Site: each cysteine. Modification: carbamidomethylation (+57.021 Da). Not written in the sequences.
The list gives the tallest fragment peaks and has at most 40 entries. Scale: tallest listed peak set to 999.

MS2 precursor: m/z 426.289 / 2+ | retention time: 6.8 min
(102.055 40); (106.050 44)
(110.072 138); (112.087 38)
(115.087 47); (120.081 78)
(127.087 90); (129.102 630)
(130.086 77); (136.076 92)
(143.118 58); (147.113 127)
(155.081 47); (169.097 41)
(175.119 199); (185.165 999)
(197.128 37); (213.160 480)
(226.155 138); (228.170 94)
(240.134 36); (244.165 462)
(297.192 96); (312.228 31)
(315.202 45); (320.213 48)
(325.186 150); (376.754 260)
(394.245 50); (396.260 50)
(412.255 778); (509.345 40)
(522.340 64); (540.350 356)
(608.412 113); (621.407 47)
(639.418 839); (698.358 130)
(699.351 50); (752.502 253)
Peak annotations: 129.102 (y1-H2O), 130.086 (y1-NH3), 147.113 (y1), 169.097 (int PA), 185.165 (a2), 213.160 (b2), 226.155 (y2-H2O), 228.170 (int VK), 244.165 (y2), 297.192 (y3-H2O), 312.228 (b3), 315.202 (y3), 320.213 (y6++), 376.754 (y7++), 394.245 (y4-H2O), 396.260 (int VKPA), 412.255 (y4), 540.350 (y5), 608.412 (b6), 639.418 (y6), 752.502 (y7)
Interpretation: VLVKPAPK
Estimated probability: 0.99
Also possible: none close
Modified residues: none
Elemental formula: C41H74N10O9
Explained intensity: 81%
Bond coverage: 7 of 7
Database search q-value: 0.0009
Neutral mass: 850.563 Da

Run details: The sample: organism: Homo sapiens; material: ancient dental calculus; protein fraction: insoluble (GuHCl). Proteins were cut into peptides with trypsin.